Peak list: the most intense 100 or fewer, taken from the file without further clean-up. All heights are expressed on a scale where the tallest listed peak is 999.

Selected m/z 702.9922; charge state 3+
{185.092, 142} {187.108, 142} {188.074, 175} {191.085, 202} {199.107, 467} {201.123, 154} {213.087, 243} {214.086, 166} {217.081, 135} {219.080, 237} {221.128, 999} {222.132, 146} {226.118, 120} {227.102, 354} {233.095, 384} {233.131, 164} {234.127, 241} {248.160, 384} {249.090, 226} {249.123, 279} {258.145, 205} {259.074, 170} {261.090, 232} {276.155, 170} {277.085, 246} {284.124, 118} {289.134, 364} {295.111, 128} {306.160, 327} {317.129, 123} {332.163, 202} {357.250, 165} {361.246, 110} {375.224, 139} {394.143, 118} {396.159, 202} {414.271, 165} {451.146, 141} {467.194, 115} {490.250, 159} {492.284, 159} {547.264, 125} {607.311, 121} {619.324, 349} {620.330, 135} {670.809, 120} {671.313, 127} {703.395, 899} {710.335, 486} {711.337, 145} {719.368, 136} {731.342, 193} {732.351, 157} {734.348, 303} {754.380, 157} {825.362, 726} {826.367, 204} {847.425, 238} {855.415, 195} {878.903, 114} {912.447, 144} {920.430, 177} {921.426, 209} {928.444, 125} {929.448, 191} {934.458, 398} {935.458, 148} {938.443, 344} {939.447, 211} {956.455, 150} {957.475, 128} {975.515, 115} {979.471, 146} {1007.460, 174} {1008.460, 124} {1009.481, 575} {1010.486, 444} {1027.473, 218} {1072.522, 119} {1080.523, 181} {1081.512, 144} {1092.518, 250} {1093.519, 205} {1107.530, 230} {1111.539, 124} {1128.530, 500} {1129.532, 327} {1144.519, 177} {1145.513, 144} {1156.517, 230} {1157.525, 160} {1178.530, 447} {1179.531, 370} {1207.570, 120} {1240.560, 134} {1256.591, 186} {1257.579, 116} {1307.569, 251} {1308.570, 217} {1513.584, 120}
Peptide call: WFEGM[Oxidation]LAQGHSGATEISNR
How sure: 90%
Formula: C90H135N27O30S; Monoisotopic mass: 2105.9589 Da; Precursor mass error: -2.0 ppm; Protein: magnesium chelatase (CT1955, H2VFJ5); Location: 1191-1209; Precursor neutral mass: 2105.955 Da; Residues whose order the peaks leave open: W1-A7, G9-H10, G12-A13, T14-R19
Peak annotations: 306.160 a(2), 719.368 y(6), 847.425 y(8), 878.903 y(17)-NH3²⁺, 934.458 y(9), 935.458 y(9) isotope, 1128.530 y(11), 1129.532 y(11) isotope, 1256.591 y(12)
Apparently also in the isolation window: TFM[Oxidation]ALDGYDVEK, 2+, precursor 702.82. Ions: 249.123 b(2), 276.155 y(2), 375.224 y(3), 396.159 b(3), 467.194 b(4), 490.250 y(4), 710.335 y(6), 825.362 y(7), 938.443 y(8), 1009.481 y(9), 1156.517 y(10)

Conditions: The sample was sourced from Chlorobaculum tepidum TLS. Conditions of this sample: material: whole cell lysate; time: 20 hours post incubation. Digestion of the proteins employed trypsin. Fragmentation | HCD.